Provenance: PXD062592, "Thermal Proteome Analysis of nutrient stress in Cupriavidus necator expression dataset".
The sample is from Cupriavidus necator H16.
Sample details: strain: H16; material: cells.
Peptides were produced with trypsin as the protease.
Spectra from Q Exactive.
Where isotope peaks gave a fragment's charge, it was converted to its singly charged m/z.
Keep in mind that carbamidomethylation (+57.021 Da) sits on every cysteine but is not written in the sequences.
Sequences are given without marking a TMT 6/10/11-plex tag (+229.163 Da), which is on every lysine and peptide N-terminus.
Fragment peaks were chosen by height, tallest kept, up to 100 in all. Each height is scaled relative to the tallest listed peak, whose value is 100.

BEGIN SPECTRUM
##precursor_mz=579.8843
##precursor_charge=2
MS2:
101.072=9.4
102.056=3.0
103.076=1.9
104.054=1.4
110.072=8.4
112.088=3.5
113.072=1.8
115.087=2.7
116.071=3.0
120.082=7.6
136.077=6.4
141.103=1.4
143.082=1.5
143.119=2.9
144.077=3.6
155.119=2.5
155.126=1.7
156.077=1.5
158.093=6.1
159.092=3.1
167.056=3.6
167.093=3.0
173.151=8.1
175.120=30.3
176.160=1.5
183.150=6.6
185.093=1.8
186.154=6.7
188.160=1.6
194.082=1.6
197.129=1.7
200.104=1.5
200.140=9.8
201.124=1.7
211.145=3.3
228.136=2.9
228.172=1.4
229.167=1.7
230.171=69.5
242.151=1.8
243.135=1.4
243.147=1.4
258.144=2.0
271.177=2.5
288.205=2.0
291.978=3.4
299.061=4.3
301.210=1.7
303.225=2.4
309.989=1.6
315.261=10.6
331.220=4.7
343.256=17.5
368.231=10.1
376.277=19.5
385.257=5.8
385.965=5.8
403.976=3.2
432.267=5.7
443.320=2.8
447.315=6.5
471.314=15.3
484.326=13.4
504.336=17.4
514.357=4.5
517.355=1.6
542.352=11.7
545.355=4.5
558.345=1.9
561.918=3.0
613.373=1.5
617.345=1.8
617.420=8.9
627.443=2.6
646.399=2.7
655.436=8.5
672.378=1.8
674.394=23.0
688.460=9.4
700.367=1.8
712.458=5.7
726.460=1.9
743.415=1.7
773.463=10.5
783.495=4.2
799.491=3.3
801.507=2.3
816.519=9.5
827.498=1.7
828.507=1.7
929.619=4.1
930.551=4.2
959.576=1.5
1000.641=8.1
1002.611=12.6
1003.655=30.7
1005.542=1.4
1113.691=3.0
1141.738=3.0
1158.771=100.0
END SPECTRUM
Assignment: LQALGAK
Certainty: 0.99
Also possible: none in contention
PTMs: only the fixed ones
Theoretical neutral mass: 1157.7538 Da
Precursor error: +0.2 ppm
Backbone bonds with an ion: 6 of 6
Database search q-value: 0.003
Protein match: M20/M25/M40 family metallo-hydrolase (H16_B1105, Q0K278)
Position in protein: 74-80
Order taken from the database: none
Annotation:
y(1) 376.277
y(2) 447.315
y(3) 504.336
y(4) 617.420
y(5) 688.460
y(6) 816.519
b(1) 343.256
b(2) 471.314
b(3) 542.352
b(4) 655.436
b(5) 712.458
b(6) 783.495
y(6)-NH3 799.491
a(1) 315.261
a(2) 443.320
a(3) 514.357
a(4) 627.443
prec 1158.771
internal ALG 242.151
imm Q 101.072
tag ion 230.171